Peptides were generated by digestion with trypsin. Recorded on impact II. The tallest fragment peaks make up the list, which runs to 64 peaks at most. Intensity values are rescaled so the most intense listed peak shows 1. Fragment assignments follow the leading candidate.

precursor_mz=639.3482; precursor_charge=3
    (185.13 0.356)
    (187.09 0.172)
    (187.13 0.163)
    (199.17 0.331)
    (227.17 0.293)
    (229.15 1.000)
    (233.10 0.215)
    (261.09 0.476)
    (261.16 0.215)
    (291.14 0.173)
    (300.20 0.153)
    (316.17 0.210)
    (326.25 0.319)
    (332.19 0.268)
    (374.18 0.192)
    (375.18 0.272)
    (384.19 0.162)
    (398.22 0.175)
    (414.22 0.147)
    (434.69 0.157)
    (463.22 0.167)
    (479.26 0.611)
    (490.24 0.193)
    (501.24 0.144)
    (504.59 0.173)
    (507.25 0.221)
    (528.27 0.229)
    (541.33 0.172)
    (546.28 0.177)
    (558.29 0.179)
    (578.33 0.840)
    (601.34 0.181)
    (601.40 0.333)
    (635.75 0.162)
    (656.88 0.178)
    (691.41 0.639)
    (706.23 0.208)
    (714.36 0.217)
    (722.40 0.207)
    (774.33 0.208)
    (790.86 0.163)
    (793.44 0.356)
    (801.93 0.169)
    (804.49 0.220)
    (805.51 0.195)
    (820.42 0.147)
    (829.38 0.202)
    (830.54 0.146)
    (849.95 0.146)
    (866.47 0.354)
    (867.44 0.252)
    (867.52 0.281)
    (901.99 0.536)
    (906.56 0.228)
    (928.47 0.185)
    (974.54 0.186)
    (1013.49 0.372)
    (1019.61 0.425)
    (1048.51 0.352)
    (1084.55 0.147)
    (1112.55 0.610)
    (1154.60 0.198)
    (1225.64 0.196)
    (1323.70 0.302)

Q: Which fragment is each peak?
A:
261.16	y2
332.19	y3
479.26	y4
578.33	y5
691.41	y6
804.49	y7
866.47	y15 2+
901.99	y16 2+
185.13	b2
414.22	b7 2+
1013.49	b9
507.25	b9 2+
1112.55	b10
1225.64	b11
793.44	y14-NH3 2+
463.22	b8-NH3 2+

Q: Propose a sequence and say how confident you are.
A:
1. LAEDELRDAVLLVFANK [confident, 99%]

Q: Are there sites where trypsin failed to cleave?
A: 1; cleavage was missed after R7.

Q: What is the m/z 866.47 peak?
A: The ion y15 2+ gives the peak at m/z 866.47; it corresponds to the last 15 residues (EDELRDAVLLVFANK), charge 2+.